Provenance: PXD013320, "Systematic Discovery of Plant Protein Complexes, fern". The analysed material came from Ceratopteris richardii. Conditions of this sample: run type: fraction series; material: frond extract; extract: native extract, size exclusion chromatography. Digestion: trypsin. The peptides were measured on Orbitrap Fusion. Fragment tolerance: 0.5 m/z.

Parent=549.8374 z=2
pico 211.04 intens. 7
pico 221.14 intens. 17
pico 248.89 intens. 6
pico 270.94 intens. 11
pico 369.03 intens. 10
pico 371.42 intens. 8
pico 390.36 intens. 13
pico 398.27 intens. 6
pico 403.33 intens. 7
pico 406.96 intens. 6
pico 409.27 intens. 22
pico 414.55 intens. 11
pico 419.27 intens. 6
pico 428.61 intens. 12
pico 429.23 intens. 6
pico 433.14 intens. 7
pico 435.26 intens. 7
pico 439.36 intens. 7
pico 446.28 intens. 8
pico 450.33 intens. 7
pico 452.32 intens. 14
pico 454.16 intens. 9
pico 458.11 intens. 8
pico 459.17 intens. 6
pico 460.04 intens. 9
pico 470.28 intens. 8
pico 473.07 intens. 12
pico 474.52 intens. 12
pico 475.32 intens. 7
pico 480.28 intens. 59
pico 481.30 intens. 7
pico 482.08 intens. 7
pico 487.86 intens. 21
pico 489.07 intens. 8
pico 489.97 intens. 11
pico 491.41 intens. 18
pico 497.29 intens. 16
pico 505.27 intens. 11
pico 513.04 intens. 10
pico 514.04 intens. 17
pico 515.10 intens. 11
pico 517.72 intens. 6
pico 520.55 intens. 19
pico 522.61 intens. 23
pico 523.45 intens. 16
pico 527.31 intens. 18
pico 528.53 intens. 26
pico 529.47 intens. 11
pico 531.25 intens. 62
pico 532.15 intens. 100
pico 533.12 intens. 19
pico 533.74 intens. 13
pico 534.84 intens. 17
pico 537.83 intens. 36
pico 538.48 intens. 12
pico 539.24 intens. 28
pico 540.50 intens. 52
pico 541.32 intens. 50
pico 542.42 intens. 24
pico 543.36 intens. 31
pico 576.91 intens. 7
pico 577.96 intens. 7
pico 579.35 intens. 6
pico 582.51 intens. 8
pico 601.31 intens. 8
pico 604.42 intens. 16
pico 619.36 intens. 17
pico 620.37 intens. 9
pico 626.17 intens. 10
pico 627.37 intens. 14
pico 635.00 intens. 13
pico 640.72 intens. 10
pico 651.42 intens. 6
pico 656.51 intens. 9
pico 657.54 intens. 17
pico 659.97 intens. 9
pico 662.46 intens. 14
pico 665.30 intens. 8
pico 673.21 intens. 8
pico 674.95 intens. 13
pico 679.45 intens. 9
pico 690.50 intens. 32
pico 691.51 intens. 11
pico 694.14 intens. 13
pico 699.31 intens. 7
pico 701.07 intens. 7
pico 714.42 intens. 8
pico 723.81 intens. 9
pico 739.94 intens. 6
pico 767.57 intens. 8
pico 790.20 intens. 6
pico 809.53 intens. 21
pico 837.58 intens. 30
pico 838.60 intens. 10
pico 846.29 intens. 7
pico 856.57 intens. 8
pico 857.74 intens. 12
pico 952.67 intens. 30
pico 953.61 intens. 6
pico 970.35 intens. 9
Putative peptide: RIPIPIFDK
Estimated confidence: 95%
Could also be: none
Modified residues: none
Molecular formula: C53H87N13O12
Organism: Ceratopteris richardii
Measured neutral mass: 1097.660 Da
Residues whose order the peaks leave open: R1-I4, P5-I6
Peak annotations: 409.27: y(3), 480.28: b(4), 481.30: b(4) iso1, 505.27: y(4)-NH3, 540.50: parent-H2O++, 601.31: y(5)-H2O, 619.36: y(5), 690.50: b(6), 691.51: b(6) iso1, 714.42: y(6)-H2O, 837.58: b(7), 838.60: b(7) iso1, 952.67: b(8), 953.61: b(8) iso1